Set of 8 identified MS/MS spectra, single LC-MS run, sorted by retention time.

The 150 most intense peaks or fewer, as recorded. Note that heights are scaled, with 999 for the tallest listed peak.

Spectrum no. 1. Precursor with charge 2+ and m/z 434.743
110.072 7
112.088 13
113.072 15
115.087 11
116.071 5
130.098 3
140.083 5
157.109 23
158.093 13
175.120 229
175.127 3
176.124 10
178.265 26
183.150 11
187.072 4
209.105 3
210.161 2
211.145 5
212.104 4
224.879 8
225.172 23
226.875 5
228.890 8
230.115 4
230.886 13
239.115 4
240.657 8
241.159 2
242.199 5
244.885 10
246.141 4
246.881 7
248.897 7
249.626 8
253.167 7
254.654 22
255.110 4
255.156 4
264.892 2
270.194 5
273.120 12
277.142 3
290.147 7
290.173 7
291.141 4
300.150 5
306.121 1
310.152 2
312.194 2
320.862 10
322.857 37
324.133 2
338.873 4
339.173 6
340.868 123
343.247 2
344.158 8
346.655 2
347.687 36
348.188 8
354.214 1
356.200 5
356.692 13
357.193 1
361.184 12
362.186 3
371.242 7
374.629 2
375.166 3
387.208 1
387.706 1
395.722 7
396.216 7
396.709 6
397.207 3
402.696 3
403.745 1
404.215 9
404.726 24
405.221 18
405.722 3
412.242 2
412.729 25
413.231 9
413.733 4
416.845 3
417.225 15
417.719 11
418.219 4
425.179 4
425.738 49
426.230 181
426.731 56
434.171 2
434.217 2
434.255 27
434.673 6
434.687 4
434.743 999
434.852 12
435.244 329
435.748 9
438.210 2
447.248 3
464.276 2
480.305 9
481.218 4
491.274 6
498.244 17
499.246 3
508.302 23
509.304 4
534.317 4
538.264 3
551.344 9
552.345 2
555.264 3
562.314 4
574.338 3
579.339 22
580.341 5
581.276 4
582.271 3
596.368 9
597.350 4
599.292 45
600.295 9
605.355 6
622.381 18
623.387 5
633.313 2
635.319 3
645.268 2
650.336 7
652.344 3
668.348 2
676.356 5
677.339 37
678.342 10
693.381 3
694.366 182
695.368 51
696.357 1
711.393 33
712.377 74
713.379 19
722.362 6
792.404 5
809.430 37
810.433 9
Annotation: 175.120 y1+, 290.147 y2+, 361.184 y3+, 498.244 y4+, 249.626 y4++, 599.292 y5+, 300.150 y5++, 712.377 y6+, 356.692 y6++, 270.194 b2+, 371.242 b3+, 508.302 b4+, 254.654 b4++, 579.339 b5+, 290.173 b5++, 694.366 b6+, 347.687 b6++, 157.109 y1-H2O+, 158.093 y1-NH3+, 273.120 y2-NH3+, 344.158 y3-NH3+, 481.218 y4-NH3+, 582.271 y5-NH3+, 291.141 y5-H2O++, 253.167 b2-NH3+, 354.214 b3-NH3+, 491.274 b4-NH3+, 246.141 b4-NH3++, 562.314 b5-NH3+, 676.356 b6-H2O+, 677.339 b6-NH3+, 339.173 b6-NH3++, 242.199 a2+, 343.247 a3+, 480.305 a4+, 551.344 a5+, 425.738 parent-H2O++, 426.230 parent-NH3++, 434.743 parent++, 187.072 AD internal, 209.105 HA internal, 239.115 TH internal, 310.152 THA internal, 324.133 HAD internal, 425.179 THAD internal, 110.072 imm H, 112.088 imm R-NH3, 176.124 y1+ isotope, 255.156 b4++ isotope, 348.188 b6++ isotope, 357.193 y6++ isotope, 362.186 y3+ isotope, 426.731 parent-NH3++ isotope, 435.244 parent++ isotope, 435.748 parent++ 2nd isotope, 499.246 y4+ isotope, 509.304 b4+ isotope, 552.345 a5+ isotope, 580.341 b5+ isotope, 600.295 y5+ isotope, 678.342 b6-NH3+ isotope, 695.368 b6+ isotope, 713.379 y6+ isotope
Candidates, best first: {"RLTHADR": "secure, 99%"}

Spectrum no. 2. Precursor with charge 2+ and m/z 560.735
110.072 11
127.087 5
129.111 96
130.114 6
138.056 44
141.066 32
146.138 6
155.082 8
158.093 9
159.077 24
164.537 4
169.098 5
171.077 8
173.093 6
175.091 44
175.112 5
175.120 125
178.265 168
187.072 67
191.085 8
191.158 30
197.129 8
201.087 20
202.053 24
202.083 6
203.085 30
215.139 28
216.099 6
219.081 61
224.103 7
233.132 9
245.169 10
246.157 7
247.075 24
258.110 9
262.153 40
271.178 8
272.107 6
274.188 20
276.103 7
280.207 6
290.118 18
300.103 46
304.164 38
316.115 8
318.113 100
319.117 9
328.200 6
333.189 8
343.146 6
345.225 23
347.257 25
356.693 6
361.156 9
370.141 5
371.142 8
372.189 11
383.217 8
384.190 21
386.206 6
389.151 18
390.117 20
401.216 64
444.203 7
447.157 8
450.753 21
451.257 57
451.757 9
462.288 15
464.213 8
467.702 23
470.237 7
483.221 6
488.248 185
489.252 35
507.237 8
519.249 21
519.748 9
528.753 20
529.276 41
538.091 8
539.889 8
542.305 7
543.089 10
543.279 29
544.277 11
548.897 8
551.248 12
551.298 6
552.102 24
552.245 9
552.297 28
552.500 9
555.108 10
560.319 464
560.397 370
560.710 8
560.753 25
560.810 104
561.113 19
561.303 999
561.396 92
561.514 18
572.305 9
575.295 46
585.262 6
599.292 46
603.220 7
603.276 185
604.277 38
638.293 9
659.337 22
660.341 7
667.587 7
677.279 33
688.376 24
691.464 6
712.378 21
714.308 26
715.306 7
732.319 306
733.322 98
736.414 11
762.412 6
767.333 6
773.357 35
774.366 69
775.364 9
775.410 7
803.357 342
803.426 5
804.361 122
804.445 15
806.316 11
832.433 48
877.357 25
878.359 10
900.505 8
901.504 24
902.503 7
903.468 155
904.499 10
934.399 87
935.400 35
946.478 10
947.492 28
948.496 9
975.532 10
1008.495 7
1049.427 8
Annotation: 175.120 y1+, 304.164 y2+, 401.216 y3+, 488.248 y4+, 603.276 y5+, 732.319 y6+, 803.357 y7+, 934.399 y8+, 467.702 y8++, 1049.427 y9+, 187.072 b2+, 318.113 b3+, 389.151 b4+, 158.093 y1-NH3+, 384.190 y3-NH3+, 470.237 y4-H2O+, 585.262 y5-H2O+, 714.308 y6-H2O+, 300.103 b3-H2O+, 371.142 b4-H2O+, 159.077 a2+, 290.118 a3+, 361.156 a4+, 173.093 AE-CO internal, 175.091 MA-CO internal, 201.087 AE internal, 203.085 MA internal, 219.081 DM-CO internal, 247.075 DM internal, 316.115 AED internal, 447.157 DMAE internal, 319.117 b3+ isotope, 489.252 y4+ isotope, 604.277 y5+ isotope, 715.306 y6-H2O+ isotope, 733.322 y6+ isotope, 804.361 y7+ isotope, 935.400 y8+ isotope
Candidates, best first: {"ADMAEDSPER": "secure, 99%"}

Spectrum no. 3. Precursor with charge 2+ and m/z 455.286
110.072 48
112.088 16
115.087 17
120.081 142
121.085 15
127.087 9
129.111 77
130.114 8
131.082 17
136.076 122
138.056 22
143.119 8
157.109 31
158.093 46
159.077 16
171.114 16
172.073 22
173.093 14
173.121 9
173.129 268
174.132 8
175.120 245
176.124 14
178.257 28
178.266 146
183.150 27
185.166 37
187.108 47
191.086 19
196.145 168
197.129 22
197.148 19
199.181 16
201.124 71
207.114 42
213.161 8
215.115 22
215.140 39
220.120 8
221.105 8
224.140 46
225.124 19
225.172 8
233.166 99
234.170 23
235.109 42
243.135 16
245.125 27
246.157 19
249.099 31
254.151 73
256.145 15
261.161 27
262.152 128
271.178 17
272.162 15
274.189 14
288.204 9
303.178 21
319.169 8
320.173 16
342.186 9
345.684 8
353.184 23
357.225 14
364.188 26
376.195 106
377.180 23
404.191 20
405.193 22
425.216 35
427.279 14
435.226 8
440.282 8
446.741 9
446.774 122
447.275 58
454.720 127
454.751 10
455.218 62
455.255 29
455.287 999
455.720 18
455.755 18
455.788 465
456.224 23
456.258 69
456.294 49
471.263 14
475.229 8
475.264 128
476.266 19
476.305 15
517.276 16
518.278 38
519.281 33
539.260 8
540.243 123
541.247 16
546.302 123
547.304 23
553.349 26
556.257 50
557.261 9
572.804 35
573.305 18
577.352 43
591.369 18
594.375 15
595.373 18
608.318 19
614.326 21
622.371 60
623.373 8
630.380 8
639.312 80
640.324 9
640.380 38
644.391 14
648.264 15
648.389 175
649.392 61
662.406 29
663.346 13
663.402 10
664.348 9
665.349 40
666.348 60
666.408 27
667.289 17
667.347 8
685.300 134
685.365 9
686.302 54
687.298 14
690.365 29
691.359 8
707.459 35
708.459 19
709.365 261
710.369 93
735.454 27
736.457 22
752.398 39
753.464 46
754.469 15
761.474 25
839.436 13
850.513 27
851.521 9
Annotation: 175.120 y1+, 288.204 y2+, 553.349 y5+, 640.380 y6+, 753.464 y7+, 357.225 b3+, 622.371 b6+, 735.454 b7+, 157.109 y1-H2O+, 158.093 y1-NH3+, 271.178 y2-NH3+, 303.178 b6-NH3++, 594.375 a6+, 707.459 a7+, 446.774 parent-NH3++, 455.287 parent++, 112.088 imm R-NH3, 176.124 y1+ isotope, 447.275 parent-NH3++ isotope, 455.788 parent++ isotope, 456.294 parent++ 2nd isotope, 623.373 b6+ isotope, 708.459 a7+ isotope, 736.457 b7+ isotope, 754.469 y7+ isotope
Candidates, best first: {"RLSPPALR": "probable, 90%"}
Probably mixed in: GGGAFLNDR/2 at m/z 453.73, with 172.073 b3+, 404.191 y3+, 517.276 y4+, 664.348 y5+

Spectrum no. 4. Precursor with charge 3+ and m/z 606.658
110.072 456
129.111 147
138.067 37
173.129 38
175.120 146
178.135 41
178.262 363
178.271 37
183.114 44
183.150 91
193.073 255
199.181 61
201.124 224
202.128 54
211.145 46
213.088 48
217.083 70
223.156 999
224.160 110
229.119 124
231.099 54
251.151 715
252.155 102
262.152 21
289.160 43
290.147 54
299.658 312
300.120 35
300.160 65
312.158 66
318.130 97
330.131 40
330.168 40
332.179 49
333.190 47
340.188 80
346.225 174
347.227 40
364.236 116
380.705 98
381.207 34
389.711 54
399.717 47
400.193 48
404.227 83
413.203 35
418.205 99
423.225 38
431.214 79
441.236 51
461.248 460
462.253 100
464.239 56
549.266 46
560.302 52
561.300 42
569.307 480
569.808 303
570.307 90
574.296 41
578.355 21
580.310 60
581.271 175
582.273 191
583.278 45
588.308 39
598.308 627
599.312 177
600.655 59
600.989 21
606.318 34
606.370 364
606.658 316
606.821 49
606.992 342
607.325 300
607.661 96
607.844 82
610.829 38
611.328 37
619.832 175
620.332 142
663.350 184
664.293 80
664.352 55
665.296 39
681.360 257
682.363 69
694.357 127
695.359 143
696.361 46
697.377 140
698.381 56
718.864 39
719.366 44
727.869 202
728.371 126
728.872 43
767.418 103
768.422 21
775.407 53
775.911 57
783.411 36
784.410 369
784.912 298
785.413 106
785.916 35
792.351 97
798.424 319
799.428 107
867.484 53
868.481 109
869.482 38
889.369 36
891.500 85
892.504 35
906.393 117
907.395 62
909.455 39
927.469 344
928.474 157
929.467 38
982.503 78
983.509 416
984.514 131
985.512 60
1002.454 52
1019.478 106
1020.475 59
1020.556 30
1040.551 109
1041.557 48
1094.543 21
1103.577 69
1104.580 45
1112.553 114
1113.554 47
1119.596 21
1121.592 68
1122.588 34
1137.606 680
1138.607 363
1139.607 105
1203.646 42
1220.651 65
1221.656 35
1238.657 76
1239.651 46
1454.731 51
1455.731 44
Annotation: 175.120 y1+, 404.227 y4+, 461.248 y5+, 598.308 y6+, 299.658 y6++, 697.377 y7+, 798.424 y8+, 399.717 y8++, 927.469 y9+, 464.239 y9++, 1040.551 y10+, 1137.606 y11+, 569.307 y11++, 1238.657 y12+, 619.832 y12++, 1454.731 y14+, 727.869 y14++, 784.410 y15++, 251.151 b2+, 364.236 b3+, 580.310 b5+, 681.360 b6+, 389.711 b7++, 891.500 b8+, 1121.592 b10+, 1220.651 b11+, 610.829 b11++, 340.188 y7-H2O++, 909.455 y9-H2O+, 1119.596 y11-H2O+, 560.302 y11-H2O++, 718.864 y14-H2O++, 775.407 y15-H2O++, 346.225 b3-H2O+, 663.350 b6-H2O+, 332.179 b6-H2O++, 380.705 b7-H2O++, 1103.577 b10-H2O+, 223.156 a2+, 600.655 parent-H2O+++, 606.658 parent+++, 173.129 IS-CO internal, 183.114 IS-H2O internal, 183.150 PI-CO internal, 201.124 IS internal, 211.145 PI internal, 213.088 ET-H2O internal, 217.083 SE internal, 231.099 ET internal, 300.120 SET-H2O internal, 312.158 ISE-H2O internal, 318.130 SET internal, 330.168 ISE internal, 431.214 ISET internal, 441.236 ETPI internal, 110.072 imm H, 202.128 IS internal isotope, 224.160 a2+ isotope, 252.155 b2+ isotope, 300.160 y6++ isotope, 347.227 b3-H2O+ isotope, 381.207 b7-H2O++ isotope, 462.253 y5+ isotope, 569.808 y11++ isotope, 570.307 y11++ 2nd isotope, 599.312 y6+ isotope, 600.989 parent-H2O+++ isotope, 606.992 parent+++ isotope, 607.325 parent+++ 2nd isotope, 607.661 parent+++ 3rd isotope, 611.328 b11++ isotope, 620.332 y12++ isotope, 664.352 b6-H2O+ isotope, 682.363 b6+ isotope, 698.381 y7+ isotope, 719.366 y14-H2O++ isotope, 728.371 y14++ isotope, 728.872 y14++ 2nd isotope, 775.911 y15-H2O++ isotope, 784.912 y15++ isotope, 785.413 y15++ 2nd isotope, 785.916 y15++ 3rd isotope, 799.428 y8+ isotope, 892.504 b8+ isotope, 928.474 y9+ isotope, 1041.557 y10+ isotope, 1104.580 b10-H2O+ isotope, 1122.588 b10+ isotope, 1138.607 y11+ isotope, 1139.607 y11+ 2nd isotope, 1221.656 b11+ isotope, 1239.651 y12+ isotope, 1455.731 y14+ isotope
Candidates, best first: {"HIISETPIETVHGGATR": "secure, 99%"}

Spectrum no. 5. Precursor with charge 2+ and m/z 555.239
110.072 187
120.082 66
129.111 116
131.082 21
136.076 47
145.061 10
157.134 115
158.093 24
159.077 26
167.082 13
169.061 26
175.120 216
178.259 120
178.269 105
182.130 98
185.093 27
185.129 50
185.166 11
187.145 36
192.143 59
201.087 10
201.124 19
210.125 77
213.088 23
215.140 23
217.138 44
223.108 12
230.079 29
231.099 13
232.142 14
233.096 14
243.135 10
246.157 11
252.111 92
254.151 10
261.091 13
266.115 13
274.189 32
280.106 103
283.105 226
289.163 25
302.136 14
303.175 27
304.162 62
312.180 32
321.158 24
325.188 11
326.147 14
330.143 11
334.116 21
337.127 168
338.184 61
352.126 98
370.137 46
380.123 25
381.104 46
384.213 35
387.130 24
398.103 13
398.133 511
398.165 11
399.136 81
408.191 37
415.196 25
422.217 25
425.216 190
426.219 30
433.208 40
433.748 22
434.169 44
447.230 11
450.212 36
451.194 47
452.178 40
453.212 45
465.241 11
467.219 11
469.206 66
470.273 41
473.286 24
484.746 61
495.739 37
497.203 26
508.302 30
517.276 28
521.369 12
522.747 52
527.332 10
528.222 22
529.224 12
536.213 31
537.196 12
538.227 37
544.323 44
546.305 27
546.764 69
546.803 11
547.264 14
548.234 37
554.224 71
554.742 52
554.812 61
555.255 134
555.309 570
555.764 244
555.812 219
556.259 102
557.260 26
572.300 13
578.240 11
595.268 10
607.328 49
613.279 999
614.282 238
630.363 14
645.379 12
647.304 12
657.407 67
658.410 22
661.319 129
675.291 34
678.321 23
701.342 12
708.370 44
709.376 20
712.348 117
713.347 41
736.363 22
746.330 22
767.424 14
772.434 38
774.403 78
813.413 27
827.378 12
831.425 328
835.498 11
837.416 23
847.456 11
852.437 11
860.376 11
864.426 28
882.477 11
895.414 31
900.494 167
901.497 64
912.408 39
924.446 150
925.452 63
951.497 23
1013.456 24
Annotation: 175.120 y1+, 338.184 y2+, 425.216 y3+, 613.279 y5+, 712.348 y6+, 827.378 y7+, 169.061 b2+, 283.105 b3+, 398.133 b4+, 497.203 b5+, 158.093 y1-NH3+, 321.158 y2-NH3+, 408.191 y3-NH3+, 595.268 y5-H2O+, 380.123 b4-H2O+, 381.104 b4-NH3+, 536.213 b6-H2O+, 537.196 b6-NH3+, 370.137 a4+, 469.206 a5+, 136.076 imm Y, 399.136 b4+ isotope, 426.219 y3+ isotope, 614.282 y5+ isotope, 713.347 y6+ isotope
Candidates, best first: {"[Gln->pyro-Glu]-QGNDVGMSYR": "secure, 99%"}

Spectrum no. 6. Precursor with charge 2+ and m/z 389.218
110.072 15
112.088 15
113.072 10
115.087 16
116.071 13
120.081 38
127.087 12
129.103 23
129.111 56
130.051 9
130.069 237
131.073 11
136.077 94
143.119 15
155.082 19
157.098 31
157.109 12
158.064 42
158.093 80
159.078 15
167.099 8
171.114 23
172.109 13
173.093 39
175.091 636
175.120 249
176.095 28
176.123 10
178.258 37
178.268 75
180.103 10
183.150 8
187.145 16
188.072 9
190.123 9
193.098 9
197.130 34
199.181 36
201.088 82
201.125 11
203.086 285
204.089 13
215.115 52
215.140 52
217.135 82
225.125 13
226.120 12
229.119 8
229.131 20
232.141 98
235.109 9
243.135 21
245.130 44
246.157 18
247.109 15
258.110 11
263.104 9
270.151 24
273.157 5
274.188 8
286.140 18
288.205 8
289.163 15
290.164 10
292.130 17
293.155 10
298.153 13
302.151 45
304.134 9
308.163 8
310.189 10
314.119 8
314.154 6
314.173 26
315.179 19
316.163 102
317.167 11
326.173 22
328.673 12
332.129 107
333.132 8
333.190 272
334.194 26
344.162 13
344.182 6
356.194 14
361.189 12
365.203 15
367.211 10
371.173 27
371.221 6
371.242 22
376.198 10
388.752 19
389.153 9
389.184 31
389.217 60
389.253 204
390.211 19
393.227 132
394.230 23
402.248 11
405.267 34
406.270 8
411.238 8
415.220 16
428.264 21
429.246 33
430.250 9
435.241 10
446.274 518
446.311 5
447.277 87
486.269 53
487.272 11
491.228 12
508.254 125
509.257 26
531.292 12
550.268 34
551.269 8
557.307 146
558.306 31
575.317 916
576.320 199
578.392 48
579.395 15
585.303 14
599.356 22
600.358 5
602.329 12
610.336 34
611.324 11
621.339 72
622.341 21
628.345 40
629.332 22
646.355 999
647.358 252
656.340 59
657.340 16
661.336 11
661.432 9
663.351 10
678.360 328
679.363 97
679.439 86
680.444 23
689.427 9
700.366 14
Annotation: 175.120 y1+, 246.157 y2+, 393.227 y3+, 508.254 y4+, 621.339 y5+, 678.360 y6+, 157.098 b2+, 157.109 y1-H2O+, 158.093 y1-NH3+, 229.131 y2-NH3+, 376.198 y3-NH3+, 491.228 y4-NH3+, 661.336 y6-NH3+, 585.303 b6-H2O+, 129.103 a2+, 389.217 parent++, 112.088 imm R-NH3, 120.081 imm F, 176.123 y1+ isotope, 394.230 y3+ isotope, 509.257 y4+ isotope, 622.341 y5+ isotope, 679.363 y6+ isotope
Candidates, best first: {"VGLDFAR": "secure, 99%"}

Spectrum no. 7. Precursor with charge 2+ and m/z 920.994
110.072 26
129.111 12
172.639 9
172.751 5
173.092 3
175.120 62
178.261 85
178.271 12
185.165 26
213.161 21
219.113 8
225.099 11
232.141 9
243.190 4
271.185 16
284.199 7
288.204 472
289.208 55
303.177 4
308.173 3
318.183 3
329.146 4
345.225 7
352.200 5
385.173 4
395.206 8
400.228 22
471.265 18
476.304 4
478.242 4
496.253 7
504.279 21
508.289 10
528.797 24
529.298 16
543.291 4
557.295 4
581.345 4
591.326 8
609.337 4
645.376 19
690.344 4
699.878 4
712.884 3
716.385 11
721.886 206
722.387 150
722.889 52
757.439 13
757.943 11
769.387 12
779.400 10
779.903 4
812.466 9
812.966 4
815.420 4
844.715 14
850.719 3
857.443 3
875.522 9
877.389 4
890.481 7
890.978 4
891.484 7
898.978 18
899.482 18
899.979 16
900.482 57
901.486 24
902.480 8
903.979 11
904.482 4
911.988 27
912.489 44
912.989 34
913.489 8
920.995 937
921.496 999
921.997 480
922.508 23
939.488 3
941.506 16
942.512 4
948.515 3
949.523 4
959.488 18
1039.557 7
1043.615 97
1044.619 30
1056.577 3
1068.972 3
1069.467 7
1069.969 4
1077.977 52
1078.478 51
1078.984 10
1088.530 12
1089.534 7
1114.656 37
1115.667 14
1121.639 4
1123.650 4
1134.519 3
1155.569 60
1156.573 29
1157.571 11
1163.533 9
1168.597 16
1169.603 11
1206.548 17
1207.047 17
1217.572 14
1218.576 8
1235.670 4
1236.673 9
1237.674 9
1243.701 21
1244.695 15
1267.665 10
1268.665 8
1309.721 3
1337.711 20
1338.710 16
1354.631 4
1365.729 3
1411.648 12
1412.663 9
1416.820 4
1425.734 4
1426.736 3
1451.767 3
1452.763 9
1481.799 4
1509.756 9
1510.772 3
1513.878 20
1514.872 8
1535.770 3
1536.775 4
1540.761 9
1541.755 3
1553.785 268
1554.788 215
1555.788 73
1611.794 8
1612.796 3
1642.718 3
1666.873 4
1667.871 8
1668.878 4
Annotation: 175.120 y1+, 288.204 y2+, 504.279 y4+, 690.344 y6+, 900.482 y8+, 1056.577 y9+, 528.797 y9++, 721.886 y13++, 779.400 y14++, 213.161 b2+, 284.199 b3+, 557.295 b6+, 941.506 b9+, 1337.711 b13+, 1553.785 b15+, 1666.873 b16+, 1039.557 y9-NH3+, 1168.597 y10-NH3+, 1267.665 y11-NH3+, 1425.734 y13-NH3+, 712.884 y13-H2O++, 1540.761 y14-NH3+, 1611.794 y15-NH3+, 1535.770 b15-H2O+, 185.165 a2+, 529.298 a6+, 1309.721 a13+, 911.988 parent-H2O++, 912.489 parent-NH3++, 920.995 parent++, 289.208 y2+ isotope, 722.387 y13++ isotope, 722.889 y13++ 2nd isotope, 779.903 y14++ isotope, 901.486 y8+ isotope, 912.989 parent-NH3++ isotope, 913.489 parent-NH3++ 2nd isotope, 921.496 parent++ isotope, 921.997 parent++ 2nd isotope, 942.512 b9+ isotope, 1169.603 y10-NH3+ isotope, 1268.665 y11-NH3+ isotope, 1338.710 b13+ isotope, 1426.736 y13-NH3+ isotope, 1536.775 b15-H2O+ isotope, 1541.755 y14-NH3+ isotope, 1554.788 b15+ isotope, 1555.788 b15+ 2nd isotope, 1612.796 y15-NH3+ isotope, 1667.871 b16+ isotope, 1668.878 b16+ 2nd isotope
Candidates, best first: {"VLADGTVERPLGETDLR": "secure, 99%"}
Probably mixed in: LTHSGLPSAEQC[Carbamidomethyl]AGHEEGWAHYLGR/3 at m/z 921.76, with 232.141 y2+, 345.225 y3+, 352.200 b3+, 496.253 b5+, 508.289 y4+, 609.337 b6+, 716.385 y6+, 959.488 y8+, 1088.530 y9+, 1217.572 y10+, 1354.631 y11+, 1411.648 y12+, 1642.718 y14+

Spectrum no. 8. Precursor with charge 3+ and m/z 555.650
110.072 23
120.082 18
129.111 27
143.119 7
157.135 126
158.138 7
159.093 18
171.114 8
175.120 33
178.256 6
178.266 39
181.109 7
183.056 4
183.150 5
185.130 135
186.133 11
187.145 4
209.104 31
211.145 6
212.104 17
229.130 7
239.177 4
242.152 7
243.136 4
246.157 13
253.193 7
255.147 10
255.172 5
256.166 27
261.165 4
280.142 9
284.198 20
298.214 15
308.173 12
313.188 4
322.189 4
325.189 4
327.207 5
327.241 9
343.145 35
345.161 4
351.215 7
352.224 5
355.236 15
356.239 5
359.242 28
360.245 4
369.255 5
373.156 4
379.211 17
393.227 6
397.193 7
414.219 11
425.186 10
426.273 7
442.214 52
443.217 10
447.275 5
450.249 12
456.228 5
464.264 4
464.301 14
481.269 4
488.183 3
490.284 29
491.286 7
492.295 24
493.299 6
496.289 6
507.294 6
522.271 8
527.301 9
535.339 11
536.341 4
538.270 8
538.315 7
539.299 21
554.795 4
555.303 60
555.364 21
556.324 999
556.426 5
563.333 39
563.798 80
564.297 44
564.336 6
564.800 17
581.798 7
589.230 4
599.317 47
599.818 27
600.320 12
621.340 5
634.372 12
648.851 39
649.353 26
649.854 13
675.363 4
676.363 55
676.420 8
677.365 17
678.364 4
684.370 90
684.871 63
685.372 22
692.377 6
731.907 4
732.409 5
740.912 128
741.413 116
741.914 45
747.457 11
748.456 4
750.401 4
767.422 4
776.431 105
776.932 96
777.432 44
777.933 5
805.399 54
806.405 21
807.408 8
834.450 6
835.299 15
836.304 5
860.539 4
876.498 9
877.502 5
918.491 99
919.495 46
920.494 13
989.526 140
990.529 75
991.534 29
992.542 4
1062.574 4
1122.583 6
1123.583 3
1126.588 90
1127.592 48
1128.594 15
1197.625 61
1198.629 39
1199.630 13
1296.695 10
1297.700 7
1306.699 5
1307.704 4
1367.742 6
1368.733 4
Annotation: 175.120 y1+, 246.157 y2+, 359.242 y3+, 490.284 y4+, 676.363 y5+, 805.399 y6+, 918.491 y7+, 989.526 y8+, 1126.588 y9+, 563.798 y9++, 1197.625 y10+, 599.317 y10++, 1296.695 y11+, 648.851 y11++, 1367.742 y12+, 684.370 y12++, 740.912 y13++, 776.431 y14++, 185.130 b2+, 298.214 b3+, 369.255 b4+, 676.420 b7+, 747.457 b8+, 860.539 b9+, 1306.699 b12+, 229.130 y2-NH3+, 675.363 y12-H2O++, 731.907 y13-H2O++, 767.422 y14-H2O++, 157.135 a2+, 143.119 AV-CO internal, 171.114 AV internal, 181.109 AH-CO internal, 209.104 AH internal, 242.152 AVA internal, 243.136 LE internal, 256.166 ALA internal, 280.142 AHA internal, 284.198 LAV internal, 308.173 VAH internal, 322.189 HAL internal, 355.236 ALAV internal, 379.211 AVAH internal, 393.227 AHAL internal, 110.072 imm H, 159.093 imm W, 158.138 a2+ isotope, 186.133 b2+ isotope, 356.239 ALAV internal isotope, 360.245 y3+ isotope, 491.286 y4+ isotope, 564.297 y9++ isotope, 564.800 y9++ 2nd isotope, 599.818 y10++ isotope, 600.320 y10++ 2nd isotope, 649.353 y11++ isotope, 649.854 y11++ 2nd isotope, 677.365 y5+ isotope, 678.364 y5+ 2nd isotope, 684.871 y12++ isotope, 685.372 y12++ 2nd isotope, 732.409 y13-H2O++ isotope, 741.413 y13++ isotope, 741.914 y13++ 2nd isotope, 748.456 b8+ isotope, 776.932 y14++ isotope, 777.432 y14++ 2nd isotope, 777.933 y14++ 3rd isotope, 806.405 y6+ isotope, 807.408 y6+ 2nd isotope, 919.495 y7+ isotope, 920.494 y7+ 2nd isotope, 990.529 y8+ isotope, 991.534 y8+ 2nd isotope, 992.542 y8+ 3rd isotope, 1127.592 y9+ isotope, 1128.594 y9+ 2nd isotope, 1198.629 y10+ isotope, 1199.630 y10+ 2nd isotope, 1297.700 y11+ isotope, 1307.704 b12+ isotope
Candidates, best first: {"IALAVAHALEWMLAR": "secure, 99%"}

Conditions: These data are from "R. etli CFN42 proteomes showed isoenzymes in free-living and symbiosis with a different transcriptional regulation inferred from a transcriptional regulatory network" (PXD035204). The sample derives from Rhizobium etli CFN 42. Recorded for this sample: strain: CFN42; material: bacteroids from root nodules; setting: symbiosis with Phaseolus vulgaris; time: 18 days post-inoculation. Proteins were subjected to digestion with trypsin. MS2 spectra: HCD, acquired on LTQ.